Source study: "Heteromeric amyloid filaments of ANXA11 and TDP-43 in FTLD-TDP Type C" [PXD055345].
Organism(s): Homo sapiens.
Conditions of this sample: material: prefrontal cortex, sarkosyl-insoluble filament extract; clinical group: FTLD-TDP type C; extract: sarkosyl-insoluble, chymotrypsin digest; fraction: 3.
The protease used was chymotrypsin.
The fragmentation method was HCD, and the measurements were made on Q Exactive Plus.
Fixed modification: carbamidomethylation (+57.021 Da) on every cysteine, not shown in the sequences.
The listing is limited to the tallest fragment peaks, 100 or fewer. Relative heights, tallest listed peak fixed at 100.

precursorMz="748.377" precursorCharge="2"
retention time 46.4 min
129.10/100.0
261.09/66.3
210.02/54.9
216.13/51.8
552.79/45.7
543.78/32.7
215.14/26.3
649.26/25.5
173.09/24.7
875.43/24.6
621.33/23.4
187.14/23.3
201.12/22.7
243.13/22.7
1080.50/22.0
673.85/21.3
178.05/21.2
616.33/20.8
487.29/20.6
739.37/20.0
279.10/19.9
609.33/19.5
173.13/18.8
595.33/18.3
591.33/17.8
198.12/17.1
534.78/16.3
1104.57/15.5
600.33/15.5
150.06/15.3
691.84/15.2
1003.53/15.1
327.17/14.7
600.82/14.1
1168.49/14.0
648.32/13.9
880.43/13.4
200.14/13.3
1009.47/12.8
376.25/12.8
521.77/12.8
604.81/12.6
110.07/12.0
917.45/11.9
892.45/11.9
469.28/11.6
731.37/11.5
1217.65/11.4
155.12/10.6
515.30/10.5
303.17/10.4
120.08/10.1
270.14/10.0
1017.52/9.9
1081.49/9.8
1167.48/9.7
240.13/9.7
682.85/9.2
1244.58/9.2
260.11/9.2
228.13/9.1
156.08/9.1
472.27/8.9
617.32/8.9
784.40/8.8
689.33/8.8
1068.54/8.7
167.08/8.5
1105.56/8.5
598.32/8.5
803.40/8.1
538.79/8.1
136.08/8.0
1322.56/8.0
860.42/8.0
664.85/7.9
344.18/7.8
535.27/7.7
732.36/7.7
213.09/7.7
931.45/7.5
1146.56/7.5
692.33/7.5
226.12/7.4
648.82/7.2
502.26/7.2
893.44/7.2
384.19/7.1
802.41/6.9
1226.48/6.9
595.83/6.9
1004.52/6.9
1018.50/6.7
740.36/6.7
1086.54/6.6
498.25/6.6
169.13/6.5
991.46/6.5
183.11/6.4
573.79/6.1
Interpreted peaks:
y1 150.06
y2 279.10
y5 621.33
y7 880.43
y8 1009.47
y9 1080.50
y10(2+) 604.81
y11(2+) 648.32
y12(2+) 691.84
b2 201.12
b5 487.29
b6 616.33
b8 875.43
b9 1003.53
b9(2+) 502.26
b10 1104.57
b10(2+) 552.79
b11 1217.65
b11(2+) 609.33
b12(2+) 673.85
y2-H2O 261.09
y6-H2O 731.37
y6-NH3 732.36
y8-H2O 991.46
b2-H2O 183.11
b3-H2O 270.14
b5-H2O 469.28
b6-H2O 598.32
b10-H2O(2+) 543.78
b11-H2O(2+) 600.33
b11-NH3(2+) 600.82
b12-H2O(2+) 664.85
a2 173.13
p-H2O(2+) 739.37
TI-CO internal 187.14
SK-H2O internal 198.12
KA internal 200.14
TI internal 215.14
SK internal 216.13
IE internal 243.13
MQ internal 260.11
SSK internal 303.17
TIE internal 344.18
Match: LSSKAEMQKTIEM (confidence 99%)
Modifications: none
Elemental formula: C62H110N16O22S2
Intensity explained: 53%
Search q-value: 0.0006
From protein: RNA-binding protein 12B (RBM12B, Q8IXT5)
Measured neutral mass: 1494.739 Da